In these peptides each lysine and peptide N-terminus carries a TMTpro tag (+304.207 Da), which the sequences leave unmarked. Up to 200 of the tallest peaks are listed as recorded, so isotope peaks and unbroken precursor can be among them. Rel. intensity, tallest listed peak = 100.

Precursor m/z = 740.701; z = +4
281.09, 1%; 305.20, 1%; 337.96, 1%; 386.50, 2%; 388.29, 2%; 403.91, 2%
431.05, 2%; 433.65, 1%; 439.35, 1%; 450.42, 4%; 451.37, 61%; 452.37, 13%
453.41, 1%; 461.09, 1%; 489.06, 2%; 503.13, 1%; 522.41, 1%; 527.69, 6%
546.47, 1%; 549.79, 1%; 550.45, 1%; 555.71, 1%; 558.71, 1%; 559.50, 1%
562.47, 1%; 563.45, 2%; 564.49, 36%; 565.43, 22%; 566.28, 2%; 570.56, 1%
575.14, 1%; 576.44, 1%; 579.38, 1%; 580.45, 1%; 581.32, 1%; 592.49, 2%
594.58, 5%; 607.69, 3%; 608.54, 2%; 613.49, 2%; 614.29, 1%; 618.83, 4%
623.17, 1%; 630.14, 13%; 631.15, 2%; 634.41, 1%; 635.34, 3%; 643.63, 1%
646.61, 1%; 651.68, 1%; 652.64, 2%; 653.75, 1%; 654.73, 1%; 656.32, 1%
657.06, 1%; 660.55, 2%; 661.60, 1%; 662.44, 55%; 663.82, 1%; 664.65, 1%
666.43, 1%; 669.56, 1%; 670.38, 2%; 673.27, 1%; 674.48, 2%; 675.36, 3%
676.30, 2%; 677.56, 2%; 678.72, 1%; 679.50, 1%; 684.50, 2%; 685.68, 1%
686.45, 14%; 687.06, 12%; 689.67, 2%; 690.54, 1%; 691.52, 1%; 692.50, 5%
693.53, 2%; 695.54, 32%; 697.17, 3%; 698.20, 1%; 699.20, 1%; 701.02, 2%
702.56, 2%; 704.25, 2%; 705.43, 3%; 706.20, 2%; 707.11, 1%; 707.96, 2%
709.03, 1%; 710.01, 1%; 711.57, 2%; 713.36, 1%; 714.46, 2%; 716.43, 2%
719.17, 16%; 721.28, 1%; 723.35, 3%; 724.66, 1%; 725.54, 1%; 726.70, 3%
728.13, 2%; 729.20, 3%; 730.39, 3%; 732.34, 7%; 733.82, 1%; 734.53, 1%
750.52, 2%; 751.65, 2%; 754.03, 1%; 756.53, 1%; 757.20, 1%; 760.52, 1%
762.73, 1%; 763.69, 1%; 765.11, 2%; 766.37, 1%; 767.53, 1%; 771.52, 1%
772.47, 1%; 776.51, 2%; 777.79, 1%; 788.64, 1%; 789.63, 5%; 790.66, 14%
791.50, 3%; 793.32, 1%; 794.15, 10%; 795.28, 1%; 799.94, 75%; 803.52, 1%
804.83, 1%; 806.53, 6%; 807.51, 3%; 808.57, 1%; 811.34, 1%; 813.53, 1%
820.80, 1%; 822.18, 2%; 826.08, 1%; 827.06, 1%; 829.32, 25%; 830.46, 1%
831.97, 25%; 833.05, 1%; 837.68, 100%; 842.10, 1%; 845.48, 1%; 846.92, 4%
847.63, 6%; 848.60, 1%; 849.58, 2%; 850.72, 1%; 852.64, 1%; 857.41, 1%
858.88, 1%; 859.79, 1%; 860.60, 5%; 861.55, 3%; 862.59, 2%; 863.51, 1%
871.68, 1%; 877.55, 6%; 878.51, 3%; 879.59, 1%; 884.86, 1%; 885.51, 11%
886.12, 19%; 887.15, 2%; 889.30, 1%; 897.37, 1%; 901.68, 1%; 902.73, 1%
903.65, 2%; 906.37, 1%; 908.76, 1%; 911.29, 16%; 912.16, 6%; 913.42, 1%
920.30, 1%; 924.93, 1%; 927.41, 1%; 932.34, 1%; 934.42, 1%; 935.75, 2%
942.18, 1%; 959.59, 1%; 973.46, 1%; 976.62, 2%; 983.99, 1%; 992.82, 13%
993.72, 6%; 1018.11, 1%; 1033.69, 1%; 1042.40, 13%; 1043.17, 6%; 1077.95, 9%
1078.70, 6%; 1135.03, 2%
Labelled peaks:
mz,ion
451.37,y1
564.49,y2
692.50,y3
806.53,y4
877.55,y5
790.66,b9^2+
911.29,b11^2+
992.82,b12^2+
1042.40,b13^2+
1077.95,b14^2+
674.48,y3-H2O
452.37,y1 iso1
693.53,y3 iso1
807.51,y4 iso1
878.51,y5 iso1
Candidate peptides:
- KYPIDLAGLLQYVANQLK	99%
PTMs: only the fixed ones; Chemical formula: C120[13C]21H230N26[15N]6O35; Share of listed intensity explained: 22%; Bond coverage: 8 of 17; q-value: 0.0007; Protein: THO complex subunit 2 (THOC2, Q8NI27); Organism: Homo sapiens; Order not shown by the fragments: K1-L9, L10-Q11

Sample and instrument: Sampled organism(s): Homo sapiens. Recorded for this sample: strain: HEK293T; material: cultured cells; extract: AHA-labelled newly synthesized proteins, streptavidin enrichment. Peptides were generated by digestion with trypsin. Fragmentation by CID; spectra measured on Orbitrap Fusion Lumos. The fragment scans are low resolution (about ±0.5 m/z).